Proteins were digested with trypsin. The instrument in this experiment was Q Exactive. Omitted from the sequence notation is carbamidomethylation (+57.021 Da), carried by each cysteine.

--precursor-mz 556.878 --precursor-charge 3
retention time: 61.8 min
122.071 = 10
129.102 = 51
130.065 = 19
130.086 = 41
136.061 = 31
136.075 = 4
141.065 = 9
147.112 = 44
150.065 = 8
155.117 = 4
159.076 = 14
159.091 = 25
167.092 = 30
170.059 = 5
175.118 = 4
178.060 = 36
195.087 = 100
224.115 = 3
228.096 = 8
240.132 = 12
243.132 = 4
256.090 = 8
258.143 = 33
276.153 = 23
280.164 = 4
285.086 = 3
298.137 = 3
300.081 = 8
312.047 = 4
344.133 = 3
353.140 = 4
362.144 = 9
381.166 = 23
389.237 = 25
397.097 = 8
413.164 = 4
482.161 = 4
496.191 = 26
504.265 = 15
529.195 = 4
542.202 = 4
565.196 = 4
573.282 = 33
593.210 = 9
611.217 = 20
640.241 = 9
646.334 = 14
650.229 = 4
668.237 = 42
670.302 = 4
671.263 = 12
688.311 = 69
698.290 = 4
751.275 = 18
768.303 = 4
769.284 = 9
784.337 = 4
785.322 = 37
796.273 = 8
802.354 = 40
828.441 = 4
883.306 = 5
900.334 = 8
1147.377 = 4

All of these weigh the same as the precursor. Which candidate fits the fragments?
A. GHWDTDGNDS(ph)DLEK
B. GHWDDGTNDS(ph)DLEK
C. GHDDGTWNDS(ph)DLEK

Answer: B

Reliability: confident
What each peak is:
mz,ion
147.11,y1
276.15,y2
389.24,y3
504.27,y4
671.26,y5
900.33,y7
195.09,b2
381.17,b3
496.19,b4
611.22,b5
668.24,b6
769.28,b7
129.10,y1-H2O
130.09,y1-NH3
258.14,y2-H2O
573.28,y5-H3PO4
688.31,y6-H3PO4
802.35,y7-H3PO4
883.31,y7-NH3
593.21,b5-H2O
650.23,b6-H2O
751.28,b7-H2O
167.09,a2
640.24,a6
141.07,int GT-H2O
159.08,int GT
243.13,int LE
159.09,imm. W